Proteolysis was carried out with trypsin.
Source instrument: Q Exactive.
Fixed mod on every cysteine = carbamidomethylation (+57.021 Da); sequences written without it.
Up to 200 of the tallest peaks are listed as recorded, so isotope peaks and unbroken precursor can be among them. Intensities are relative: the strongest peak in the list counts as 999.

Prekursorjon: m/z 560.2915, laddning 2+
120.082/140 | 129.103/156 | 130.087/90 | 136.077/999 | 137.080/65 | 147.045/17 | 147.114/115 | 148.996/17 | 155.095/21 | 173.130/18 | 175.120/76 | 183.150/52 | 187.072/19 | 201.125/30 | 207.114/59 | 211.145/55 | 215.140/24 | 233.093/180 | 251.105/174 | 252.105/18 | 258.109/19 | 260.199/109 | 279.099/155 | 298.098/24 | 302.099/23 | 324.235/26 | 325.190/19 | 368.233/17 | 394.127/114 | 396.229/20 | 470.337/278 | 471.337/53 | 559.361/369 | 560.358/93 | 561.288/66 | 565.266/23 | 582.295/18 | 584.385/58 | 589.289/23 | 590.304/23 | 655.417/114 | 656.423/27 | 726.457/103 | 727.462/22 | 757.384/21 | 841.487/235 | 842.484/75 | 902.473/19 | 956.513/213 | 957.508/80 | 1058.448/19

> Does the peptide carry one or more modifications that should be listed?
No, none to report.

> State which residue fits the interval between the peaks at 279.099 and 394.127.
The separation is 115.028, consistent with aspartate (D) at residue mass 115.027.

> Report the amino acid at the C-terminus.
Lysine (K).

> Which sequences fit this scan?
YDDAANPLLK (confidence 0.99)

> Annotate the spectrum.
129.103 = y1-H2O | 130.087 = y1-NH3 | 136.077 = immonium Y | 137.080 = immonium Y isotope | 147.114 = y1 | 183.150 = internal PL-CO | 187.072 = internal DA | 211.145 = internal PL | 251.105 = a2 | 258.109 = internal DAA | 260.199 = y2 | 279.099 = b2 | 302.099 = internal DDA | 325.190 = internal NPL | 394.127 = b3 | 396.229 = internal ANPL | 470.337 = y4 | 471.337 = y4 isotope | 584.385 = y5 | 655.417 = y6 | 656.423 = y6 isotope | 726.457 = y7 | 727.462 = y7 isotope | 841.487 = y8 | 842.484 = y8 isotope | 956.513 = y9 | 957.508 = y9 isotope

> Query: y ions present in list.
y1, y2, y4, y5, y6, y7, y8 and y9.